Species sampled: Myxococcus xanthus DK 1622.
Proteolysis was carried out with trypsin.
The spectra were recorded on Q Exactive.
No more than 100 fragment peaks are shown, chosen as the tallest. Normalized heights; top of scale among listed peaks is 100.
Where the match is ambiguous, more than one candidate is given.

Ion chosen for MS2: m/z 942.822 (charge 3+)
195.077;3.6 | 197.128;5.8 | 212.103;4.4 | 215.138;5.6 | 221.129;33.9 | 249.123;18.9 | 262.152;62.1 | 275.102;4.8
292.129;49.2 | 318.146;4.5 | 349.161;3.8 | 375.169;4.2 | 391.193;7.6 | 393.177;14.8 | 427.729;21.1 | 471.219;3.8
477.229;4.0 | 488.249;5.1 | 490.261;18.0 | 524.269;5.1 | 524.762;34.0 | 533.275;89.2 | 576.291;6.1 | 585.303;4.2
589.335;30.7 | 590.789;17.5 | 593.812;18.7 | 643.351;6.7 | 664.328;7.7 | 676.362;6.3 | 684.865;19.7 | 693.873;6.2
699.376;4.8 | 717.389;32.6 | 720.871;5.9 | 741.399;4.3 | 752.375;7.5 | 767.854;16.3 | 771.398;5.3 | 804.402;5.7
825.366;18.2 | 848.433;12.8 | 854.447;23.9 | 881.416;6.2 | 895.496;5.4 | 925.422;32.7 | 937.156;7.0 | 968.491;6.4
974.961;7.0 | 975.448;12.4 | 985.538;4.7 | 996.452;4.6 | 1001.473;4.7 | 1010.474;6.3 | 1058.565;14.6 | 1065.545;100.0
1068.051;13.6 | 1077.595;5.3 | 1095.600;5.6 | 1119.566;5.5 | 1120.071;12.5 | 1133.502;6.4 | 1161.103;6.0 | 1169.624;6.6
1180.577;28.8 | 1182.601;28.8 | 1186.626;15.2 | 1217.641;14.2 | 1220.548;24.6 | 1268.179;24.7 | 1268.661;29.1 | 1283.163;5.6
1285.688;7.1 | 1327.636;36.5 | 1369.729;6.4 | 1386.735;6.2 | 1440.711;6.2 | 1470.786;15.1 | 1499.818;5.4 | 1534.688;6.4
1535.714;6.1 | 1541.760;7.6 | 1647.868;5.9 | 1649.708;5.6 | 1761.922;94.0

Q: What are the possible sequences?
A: YQTLADRPLQVTLFDPNHQVVESR
Probability: 99%

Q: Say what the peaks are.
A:
ion	m/z
y9	1065.545
b15	1761.922
y9 2+	533.275
y2	262.152
b2	292.129
y11	1327.636
y9-NH3 2+	524.762
y6	717.389
y5	589.335
b11-NH3	1268.661
y10	1180.577
y22 2+	1268.179
y7	854.447
y7 2+	427.729
b12-H2O 2+	684.865
b10 2+	593.812
y4	490.261
y10 2+	590.789
b10	1186.626
b3	393.177
b9	1058.565
y21 2+	1217.641
b7	848.433
b19 2+ M+1	1120.071
y11 2+	664.328
y3	391.193
y13	1541.760
b11	1285.688
prec-NH3 3+	937.156
b11 2+	643.351
y8	968.491
b12-NH3	1369.729
y12	1440.711
b12 2+	693.873
b12	1386.735
int(PNHQV)	576.291
y20 2+	1161.103
y12 2+	720.871
int(TL-H2O)	197.128
b22 2+	1283.163
int(TL)	215.138
b19 2+	1119.566
b13	1499.818
y13 2+	771.398
y9-H2O 2+	524.269
b4-H2O	488.249
b2-NH3	275.102
y6-H2O	699.376
int(PN)	212.103
b13-H2O 2+	741.399
b10-NH3 2+	585.303
b3-H2O	375.169
int(PNH)	349.161

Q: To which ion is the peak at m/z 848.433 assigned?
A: Peak at m/z 848.433, assigned b7: the first 7 residues (YQTLADR), charge 1+.